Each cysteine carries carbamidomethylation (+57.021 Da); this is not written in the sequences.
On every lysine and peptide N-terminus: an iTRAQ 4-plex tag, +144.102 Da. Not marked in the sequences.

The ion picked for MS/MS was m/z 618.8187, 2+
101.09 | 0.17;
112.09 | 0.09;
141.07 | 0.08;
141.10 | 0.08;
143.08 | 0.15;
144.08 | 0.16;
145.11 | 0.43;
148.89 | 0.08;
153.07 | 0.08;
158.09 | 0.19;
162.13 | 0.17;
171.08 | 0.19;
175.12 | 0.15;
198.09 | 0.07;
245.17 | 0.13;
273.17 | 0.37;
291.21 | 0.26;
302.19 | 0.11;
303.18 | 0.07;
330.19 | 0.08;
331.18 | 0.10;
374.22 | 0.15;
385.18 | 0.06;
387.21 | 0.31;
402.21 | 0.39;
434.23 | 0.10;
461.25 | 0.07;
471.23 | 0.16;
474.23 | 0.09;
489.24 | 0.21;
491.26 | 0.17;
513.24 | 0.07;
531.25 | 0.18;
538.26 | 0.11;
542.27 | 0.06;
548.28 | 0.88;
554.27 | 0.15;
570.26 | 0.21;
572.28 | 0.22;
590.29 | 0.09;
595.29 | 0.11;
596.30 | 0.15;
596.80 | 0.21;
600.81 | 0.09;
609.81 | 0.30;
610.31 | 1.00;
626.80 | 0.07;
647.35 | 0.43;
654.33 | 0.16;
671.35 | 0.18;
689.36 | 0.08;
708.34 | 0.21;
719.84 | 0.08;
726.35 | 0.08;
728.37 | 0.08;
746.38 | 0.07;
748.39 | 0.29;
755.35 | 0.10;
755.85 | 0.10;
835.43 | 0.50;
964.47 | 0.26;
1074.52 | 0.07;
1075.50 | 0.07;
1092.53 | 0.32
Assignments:
175.12: y1+
434.23: y4+
491.26: y5+
548.28: y6+
647.35: y7+
748.39: y8+
835.43: y9+
964.47: y10+
273.17: b1+
402.21: b2+
489.24: b3+
590.29: b4+
689.36: b5+
746.38: b6+
158.09: y1-NH3+
474.23: y5-NH3+
531.25: y6-NH3+
385.18: b2-NH3+
471.23: b3-H2O+
572.28: b4-H2O+
671.35: b5-H2O+
728.37: b6-H2O+
245.17: a1+
374.22: a2+
461.25: a3+
609.81: parent-H2O++
610.31: parent-NH3++
112.09: imm R-NH3
145.11: tag ion
Top hit: QESTVGGGTTR
Posterior probability: 0.99
Modified residues: only the fixed ones
Elemental formula: C46[13C]3H85N16[15N]O20
Calculated monoisotopic mass: 1235.6228 Da
Error: +0.1 ppm
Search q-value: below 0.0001
From protein: Collagen alpha-1(XIV) chain (COL14A1, Q05707)
Species: Homo sapiens

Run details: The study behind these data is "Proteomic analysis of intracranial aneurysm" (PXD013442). The sample was prepared from Homo sapiens. Digested with trypsin. Instrument = LTQ Orbitrap; fragmentation = HCD.